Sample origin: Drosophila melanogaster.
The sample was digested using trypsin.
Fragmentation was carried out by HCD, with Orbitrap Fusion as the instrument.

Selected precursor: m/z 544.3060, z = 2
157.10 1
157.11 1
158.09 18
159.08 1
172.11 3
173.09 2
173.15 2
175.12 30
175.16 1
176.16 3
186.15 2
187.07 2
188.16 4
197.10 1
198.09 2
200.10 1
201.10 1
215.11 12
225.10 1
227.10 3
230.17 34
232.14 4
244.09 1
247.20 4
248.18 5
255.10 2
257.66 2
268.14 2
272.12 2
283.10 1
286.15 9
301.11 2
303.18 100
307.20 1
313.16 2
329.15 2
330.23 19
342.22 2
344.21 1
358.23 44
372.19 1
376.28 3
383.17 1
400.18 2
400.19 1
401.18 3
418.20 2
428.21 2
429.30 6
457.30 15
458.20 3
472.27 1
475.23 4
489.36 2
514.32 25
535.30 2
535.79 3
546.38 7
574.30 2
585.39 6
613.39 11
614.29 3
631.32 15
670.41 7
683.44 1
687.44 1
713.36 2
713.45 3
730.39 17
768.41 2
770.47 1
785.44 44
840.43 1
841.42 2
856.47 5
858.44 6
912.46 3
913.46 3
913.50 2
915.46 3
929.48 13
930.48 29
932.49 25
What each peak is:
157.10 int VG
157.11 y1-H2O
158.09 y1-NH3
159.08 int DA-CO
175.12 y1
187.07 int DA
215.11 y2-NH3
230.17 cleaved tag
232.14 y2
244.09 int GDA
272.12 int VGD
286.15 y3-NH3
301.11 int GDAG
303.18 y3
329.15 int GVGD
330.23 a1
358.23 b1
400.19 y4-H2O
401.18 y4-NH3
418.20 y4
429.30 a2
457.30 b2
458.20 y5-NH3
475.23 y5
514.32 b3
535.30 p-H2O++
535.79 p-NH3++
574.30 y6
585.39 a4
613.39 b4
614.29 y7-NH3
631.32 y7
670.41 b5
713.36 y8-NH3
730.39 y8
768.41 b6-NH3
785.44 b6
856.47 b7
913.50 b8
Best match: (+229.16)-QVGVGDAGR - firm
Theoretical neutral mass: 1086.5985 Da
Bond coverage: 8 of 8
Order not fixed by the main ion series: none